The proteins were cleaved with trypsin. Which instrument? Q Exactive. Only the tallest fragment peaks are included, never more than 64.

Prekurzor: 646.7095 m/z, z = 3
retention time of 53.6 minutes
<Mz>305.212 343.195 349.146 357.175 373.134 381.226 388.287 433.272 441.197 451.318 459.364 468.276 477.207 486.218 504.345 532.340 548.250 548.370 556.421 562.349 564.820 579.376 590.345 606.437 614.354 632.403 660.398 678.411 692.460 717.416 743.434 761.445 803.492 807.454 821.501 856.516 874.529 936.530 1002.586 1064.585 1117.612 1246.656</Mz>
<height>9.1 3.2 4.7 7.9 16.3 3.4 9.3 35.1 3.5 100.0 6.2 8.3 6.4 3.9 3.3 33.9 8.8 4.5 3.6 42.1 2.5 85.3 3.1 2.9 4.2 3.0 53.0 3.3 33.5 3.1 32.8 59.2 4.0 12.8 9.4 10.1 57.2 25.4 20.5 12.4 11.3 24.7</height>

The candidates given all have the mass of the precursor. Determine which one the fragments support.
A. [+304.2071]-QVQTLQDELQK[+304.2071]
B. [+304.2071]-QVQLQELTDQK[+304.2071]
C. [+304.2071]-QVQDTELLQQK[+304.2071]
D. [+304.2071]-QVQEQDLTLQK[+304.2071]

A: [+304.2071]-QVQTLQDELQK[+304.2071].

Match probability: 99%
What each peak is: 305.212 -> intact tag; 343.195 -> internal QTL; 357.175 -> internal LQD; 373.134 -> internal QDE; 433.272 -> b1; 451.318 -> y1; 486.218 -> internal LQDE; 504.345 -> a2; 532.340 -> b2; 562.349 -> y2-NH3; 579.376 -> y2; 632.403 -> a3; 660.398 -> b3; 692.460 -> y3; 743.434 -> b4-H2O; 761.445 -> b4; 803.492 -> y4-H2O; 821.501 -> y4; 856.516 -> b5-H2O; 874.529 -> b5; 936.530 -> y5; 1002.586 -> b6; 1064.585 -> y6; 1117.612 -> b7; 1246.656 -> b8